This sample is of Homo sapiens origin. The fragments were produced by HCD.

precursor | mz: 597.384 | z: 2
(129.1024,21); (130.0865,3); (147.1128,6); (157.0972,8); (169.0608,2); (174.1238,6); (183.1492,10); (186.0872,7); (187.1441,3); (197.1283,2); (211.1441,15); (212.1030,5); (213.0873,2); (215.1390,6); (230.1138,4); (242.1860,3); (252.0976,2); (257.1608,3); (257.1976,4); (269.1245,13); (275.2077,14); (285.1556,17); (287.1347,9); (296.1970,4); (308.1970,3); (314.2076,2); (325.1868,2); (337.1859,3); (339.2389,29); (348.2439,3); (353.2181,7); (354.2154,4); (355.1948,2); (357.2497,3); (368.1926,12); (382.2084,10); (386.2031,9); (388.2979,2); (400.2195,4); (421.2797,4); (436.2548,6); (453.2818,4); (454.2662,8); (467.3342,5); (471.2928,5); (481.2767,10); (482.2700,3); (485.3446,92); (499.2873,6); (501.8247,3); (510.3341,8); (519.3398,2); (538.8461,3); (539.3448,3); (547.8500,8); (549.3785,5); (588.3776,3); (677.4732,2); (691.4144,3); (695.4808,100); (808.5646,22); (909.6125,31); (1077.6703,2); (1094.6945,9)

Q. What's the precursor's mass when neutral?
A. 1192.753 Da, calculated as (m/z − 1.00728) × 2.

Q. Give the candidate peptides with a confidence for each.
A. VGQTLPIPLKK (99%)

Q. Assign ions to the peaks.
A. y1 at 147.1128, y2 at 275.2077, y4 at 485.3446, y6 at 695.4808, y6(2+) at 348.2439, y7 at 808.5646, y8 at 909.6125, y9(2+) at 519.3398, y10 at 1094.6945, y10(2+) at 547.8500, b2 at 157.0972, b3 at 285.1556, b4 at 386.2031, b5 at 499.2873, y1-NH3 at 130.0865, y2-H2O at 257.1976, y4-H2O at 467.3342, y9-H2O(2+) at 510.3341, y10-NH3 at 1077.6703, y10-H2O(2+) at 538.8461, b4-H2O at 368.1926, b5-H2O at 481.2767, b7-H2O at 691.4144, a2 at 129.1024, a3 at 257.1608, a5 at 471.2928, prec-H2O(2+) at 588.3776, internal LP-CO at 183.1492, internal GQ at 186.0872, internal TL-CO at 187.1441, internal TL-H2O at 197.1283, internal LP at 211.1441, internal QT-H2O at 212.1030, internal TL at 215.1390, internal QT at 230.1138, internal LK at 242.1860, internal GQT-H2O at 269.1245, internal GQT at 287.1347, internal PIP at 308.1970, internal PLK at 339.2389, internal GQTL at 400.2195, internal LPIP at 421.2797, internal PIPLK at 549.3785, y10-H2O(2+) iso1 at 539.3448

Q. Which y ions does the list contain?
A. y1, y2, y4, y6, y7, y8, y9 and y10.

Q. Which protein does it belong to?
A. Glucokinase regulatory protein (GCKR, Q14397), residues 441 to 451.